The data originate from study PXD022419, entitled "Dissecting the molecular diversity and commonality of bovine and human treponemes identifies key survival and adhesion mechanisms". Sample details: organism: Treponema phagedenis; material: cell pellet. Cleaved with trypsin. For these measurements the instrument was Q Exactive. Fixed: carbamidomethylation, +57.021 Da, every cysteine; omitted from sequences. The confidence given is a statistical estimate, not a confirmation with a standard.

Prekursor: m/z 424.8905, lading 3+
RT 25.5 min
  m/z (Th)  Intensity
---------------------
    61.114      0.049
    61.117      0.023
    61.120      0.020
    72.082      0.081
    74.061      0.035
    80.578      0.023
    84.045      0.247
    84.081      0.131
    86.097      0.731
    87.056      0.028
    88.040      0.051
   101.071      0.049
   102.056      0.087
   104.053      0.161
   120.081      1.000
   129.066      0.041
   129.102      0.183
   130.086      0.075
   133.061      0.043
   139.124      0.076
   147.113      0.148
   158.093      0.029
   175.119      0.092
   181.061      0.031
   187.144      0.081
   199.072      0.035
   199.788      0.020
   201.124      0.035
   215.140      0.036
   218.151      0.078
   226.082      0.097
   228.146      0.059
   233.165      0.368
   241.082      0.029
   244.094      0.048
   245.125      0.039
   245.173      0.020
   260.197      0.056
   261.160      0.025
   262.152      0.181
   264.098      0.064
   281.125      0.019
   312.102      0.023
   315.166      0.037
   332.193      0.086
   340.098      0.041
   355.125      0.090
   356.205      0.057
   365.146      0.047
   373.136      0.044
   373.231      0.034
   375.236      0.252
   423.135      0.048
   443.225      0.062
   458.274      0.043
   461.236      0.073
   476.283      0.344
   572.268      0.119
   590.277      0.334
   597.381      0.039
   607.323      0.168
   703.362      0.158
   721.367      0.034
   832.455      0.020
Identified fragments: 86.097 is imm(L/I), 84.045 is imm(Q-NH3), 129.102 is y_1-H2O, 147.113 is y_1, 84.081 is imm(K-NH3), 187.144 is y_3²⁺, 130.086 is y_1-NH3, 228.146 is b_2, 356.205 is b_3, 260.197 is y_2, 88.040 is imm(D), 101.071 is imm(Q), 74.061 is y_1²⁺
Peptide call: RAQQDDADILK
Certainty: fairly high
Modifications: none | Elemental formula: C52H89N17O20 | Precursor mass error: +2.1 ppm | Backbone bonds with an ion: 5 of 10 | Order not fixed by the main ion series: R1-A2, Q4-D8
Looks chimeric with: ENMTLSR (2+), giving 175.119 is y_1, 244.094 is b_2, 262.152 is y_2, 375.236 is y_3, 476.283 is y_4, 607.323 is y_5, 721.367 is y_6